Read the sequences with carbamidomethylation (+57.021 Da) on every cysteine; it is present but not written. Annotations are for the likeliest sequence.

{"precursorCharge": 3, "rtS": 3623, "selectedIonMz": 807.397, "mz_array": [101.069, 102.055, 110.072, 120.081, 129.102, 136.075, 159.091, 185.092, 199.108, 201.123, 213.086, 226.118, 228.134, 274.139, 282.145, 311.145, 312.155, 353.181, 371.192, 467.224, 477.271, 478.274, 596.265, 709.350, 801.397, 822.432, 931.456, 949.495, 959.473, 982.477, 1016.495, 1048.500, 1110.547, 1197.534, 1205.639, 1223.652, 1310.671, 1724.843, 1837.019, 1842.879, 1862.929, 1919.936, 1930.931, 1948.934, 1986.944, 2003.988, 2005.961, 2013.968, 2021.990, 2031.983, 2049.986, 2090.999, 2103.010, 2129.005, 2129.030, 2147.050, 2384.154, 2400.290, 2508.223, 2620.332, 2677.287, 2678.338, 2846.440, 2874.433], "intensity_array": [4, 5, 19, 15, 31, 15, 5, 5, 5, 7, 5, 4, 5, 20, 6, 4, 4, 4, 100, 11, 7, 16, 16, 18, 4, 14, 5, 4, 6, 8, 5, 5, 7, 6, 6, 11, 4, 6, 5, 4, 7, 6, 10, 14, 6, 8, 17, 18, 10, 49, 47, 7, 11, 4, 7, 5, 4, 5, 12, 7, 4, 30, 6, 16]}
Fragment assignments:
371.192: y4
2031.983: b18-18
2049.986: b18
274.139: y3
110.072: imm(H)
709.350: b6
596.265: b5
1948.934: b17
822.432: b7
1223.652: b10
467.224: b4
2021.990: a18
1930.931: b17-18
201.123: internal-TV
2129.030: b19-18
2090.999: y19
1205.639: b10-18
1197.534: y12
282.145: internal-PPS
1724.843: b15
102.055: a1
213.086: b2-18
2147.050: b19
185.092: internal-PS
199.108: internal-TP
1016.495: b18-18^2
931.456: b16^2
1310.671: b11
312.155: b3-18
801.397: precursor-18^3
353.181: y4-18
Best match: [+42.0106]-STVHEILCKLSLEGDHSTPPSA
ID confidence: 99%
Elemental formula: C103H166N28O37S
Intensity explained: 59%
Cleavages seen: 12 of 21
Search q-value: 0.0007
Protein: Annexin A2 (Anxa2, P07356)
Order not shown by the fragments: S1-V3, C8-L10, L12-D15, P20-A22

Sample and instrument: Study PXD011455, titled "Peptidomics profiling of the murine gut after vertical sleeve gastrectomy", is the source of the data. Source species: Mus musculus. Sample details: extract: 80% acetonitrile supernatant, HLB solid phase extraction, reduced and alkylated peptides. Undigested sample; no protease applied. MS used: Q Exactive.